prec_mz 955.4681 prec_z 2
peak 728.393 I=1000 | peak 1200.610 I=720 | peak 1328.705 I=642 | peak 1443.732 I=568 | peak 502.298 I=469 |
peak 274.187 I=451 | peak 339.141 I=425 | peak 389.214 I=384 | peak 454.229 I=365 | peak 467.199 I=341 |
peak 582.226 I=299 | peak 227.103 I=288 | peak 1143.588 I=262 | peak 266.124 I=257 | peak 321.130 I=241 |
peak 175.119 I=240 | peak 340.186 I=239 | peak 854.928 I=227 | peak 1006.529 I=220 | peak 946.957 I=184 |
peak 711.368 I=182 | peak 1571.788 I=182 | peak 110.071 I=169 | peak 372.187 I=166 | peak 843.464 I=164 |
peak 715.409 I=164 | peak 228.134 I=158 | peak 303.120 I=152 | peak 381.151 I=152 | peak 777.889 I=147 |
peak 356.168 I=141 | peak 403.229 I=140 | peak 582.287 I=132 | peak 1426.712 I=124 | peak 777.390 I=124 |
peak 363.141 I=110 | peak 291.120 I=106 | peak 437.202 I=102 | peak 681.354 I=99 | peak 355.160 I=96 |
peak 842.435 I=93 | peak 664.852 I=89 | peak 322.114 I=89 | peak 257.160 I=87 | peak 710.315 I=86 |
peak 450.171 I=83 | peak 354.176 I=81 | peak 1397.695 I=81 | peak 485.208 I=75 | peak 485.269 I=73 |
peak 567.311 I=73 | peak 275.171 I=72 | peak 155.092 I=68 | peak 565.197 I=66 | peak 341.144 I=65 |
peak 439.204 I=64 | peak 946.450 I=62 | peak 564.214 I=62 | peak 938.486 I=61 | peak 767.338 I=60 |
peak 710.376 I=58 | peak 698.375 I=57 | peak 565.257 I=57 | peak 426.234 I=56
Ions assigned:
175.119  y1 +R
274.187  y2 +V
403.229  y3 +E
502.298  y4 +V
715.409  y6 +NV
843.464  y7 +Q
1006.529  y8 +Y
1143.588  y9 +H
1200.610  y10 +G
1328.705  y11 +K
664.852  y11(2+)
1443.732  y12 +N[Deamidated]
1571.788  y13 +Q
854.928  y14(2+) +H
339.141  b3 +NSH
467.199  b4 +Q
582.226  b5 +N[Deamidated]
710.315  b6 +K
767.338  b7 +G
257.160  y2-NH3
485.269  y4-NH3
698.375  y6-NH3
1426.712  y12-NH3
777.390  y13-H2O(2+)
777.889  y13-NH3(2+)
321.130  b3-H2O
322.114  b3-NH3
450.171  b4-NH3
564.214  b5-H2O
565.197  b5-NH3
439.204  a4
946.957  precursor-NH3(2+)
266.124  internal-HQ
372.187  internal-QN[Deamidated]K
381.151  internal-HQN[Deamidated]
110.071  immonium H
ID: NSHQN[Deamidated]KGHYQNVVEVR
Probability correct: 99%
Monoisotopic mass: 1908.9191 Da | Share of listed intensity explained: 64% | Protein: Semenogelin-1 (SEMG1, P04279) | Position in protein: 212-227 | Organism: Homo sapiens

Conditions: The sample is from Homo sapiens. Sample conditions: clinical group: histologically normal; time: adult; material: prostate; extract: basic reversed-phase peptide fractionation; method: basic reversed-phase fractionation, LTQ Orbitrap Elite; fraction: 20. The digest was prepared with trypsin. Dissociation method: HCD.